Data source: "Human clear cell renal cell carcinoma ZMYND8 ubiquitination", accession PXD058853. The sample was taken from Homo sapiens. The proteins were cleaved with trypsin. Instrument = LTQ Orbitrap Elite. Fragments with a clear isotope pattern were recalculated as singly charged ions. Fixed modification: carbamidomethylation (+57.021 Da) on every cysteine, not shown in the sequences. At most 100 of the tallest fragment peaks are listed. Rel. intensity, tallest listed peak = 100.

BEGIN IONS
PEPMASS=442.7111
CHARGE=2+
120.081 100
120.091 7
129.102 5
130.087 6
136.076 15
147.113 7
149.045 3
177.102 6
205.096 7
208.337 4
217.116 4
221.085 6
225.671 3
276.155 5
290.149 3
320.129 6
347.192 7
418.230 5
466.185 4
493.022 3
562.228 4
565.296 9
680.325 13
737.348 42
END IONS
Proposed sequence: FGDFAAEK
P(correct): 99%
Competing matches: none found
Molecular formula: C41H57N9O13
Mass error: +0.1 ppm
Bond coverage: 7 of 7
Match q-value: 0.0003
Organism: Homo sapiens
Neutral mass: 883.408 Da
Marked peaks: 120.08 -> Imm-F, 129.10 -> y1-H2O, 130.09 -> y1-NH3, 147.11 -> y1, 177.10 -> a2, 205.10 -> b2, 276.16 -> y2, 290.15 -> int FAA, 320.13 -> b3, 347.19 -> y3, 418.23 -> y4, 565.30 -> y5, 680.33 -> y6, 737.35 -> y7